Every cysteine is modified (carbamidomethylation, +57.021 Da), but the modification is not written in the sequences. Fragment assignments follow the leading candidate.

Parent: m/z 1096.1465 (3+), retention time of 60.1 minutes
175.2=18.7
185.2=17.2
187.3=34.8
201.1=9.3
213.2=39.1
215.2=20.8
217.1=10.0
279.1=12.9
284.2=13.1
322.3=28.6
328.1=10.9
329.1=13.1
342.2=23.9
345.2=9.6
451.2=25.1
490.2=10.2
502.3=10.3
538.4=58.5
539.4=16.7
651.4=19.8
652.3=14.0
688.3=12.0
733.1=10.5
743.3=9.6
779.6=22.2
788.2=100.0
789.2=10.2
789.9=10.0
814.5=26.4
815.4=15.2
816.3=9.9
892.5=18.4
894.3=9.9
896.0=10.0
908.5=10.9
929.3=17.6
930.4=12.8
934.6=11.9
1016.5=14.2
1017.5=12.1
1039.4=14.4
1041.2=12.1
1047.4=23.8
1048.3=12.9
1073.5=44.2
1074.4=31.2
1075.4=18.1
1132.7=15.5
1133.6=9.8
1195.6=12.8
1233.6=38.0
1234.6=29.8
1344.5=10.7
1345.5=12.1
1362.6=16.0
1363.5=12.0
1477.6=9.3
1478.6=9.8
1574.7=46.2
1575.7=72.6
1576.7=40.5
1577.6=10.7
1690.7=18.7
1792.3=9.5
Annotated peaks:
| m/z | ion |
|---|---|
| 175.2 | y(1) +R |
| 322.3 | y(2) +F |
| 451.2 | y(3) +E |
| 538.4 | y(4) +S |
| 651.4 | y(5) +I |
| 814.5 | y(6) +Y |
| 1016.5 | y(8) +SD |
| 1073.5 | y(9) +G |
| 1233.6 | y(10) +C |
| 1362.6 | y(11) +E |
| 1477.6 | y(12) +D |
| 1574.7 | y(13) +P |
| 788.2 | y(13)²⁺ |
| 185.2 | b(2) +AL |
| 1344.5 | y(11)-H2O |
| 1345.5 | y(11)-NH3 |
| 1132.7 | b(11)-NH3 |
| 539.4 | y(4) iso1 |
| 815.4 | y(6) iso1 |
| 1074.4 | y(9) iso1 |
| 1133.6 | b(11)-NH3 iso1 |
| 1234.6 | y(10) iso1 |
| 1363.5 | y(11) iso1 |
| 1478.6 | y(12) iso1 |
Best candidate: ALLGSYTVQSELGDYDPDECGSDYISEFR (confidence 98%)
Chemical formula: C142H208N34O54S
Calculated monoisotopic mass: 3285.4296 Da
Error: -3.6 ppm
Matched intensity: 48%
Cleavages seen: 13 of 28
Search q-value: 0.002
Species: Homo sapiens
Observed mass: 3285.418 Da
Termini: one end was not made by the enzyme
Order not shown by the fragments: A1-L2, L3-D16, S22-D23

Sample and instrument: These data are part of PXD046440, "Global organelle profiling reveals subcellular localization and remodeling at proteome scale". The study's record names Homo sapiens and Human coronavirus OC43. Conditions of this sample: strain: HEK293; material: cells. Enzyme: trypsin. The instrument was Orbitrap Fusion Lumos, and the fragmentation method was HCD. Fragment tolerance: 0.5 m/z.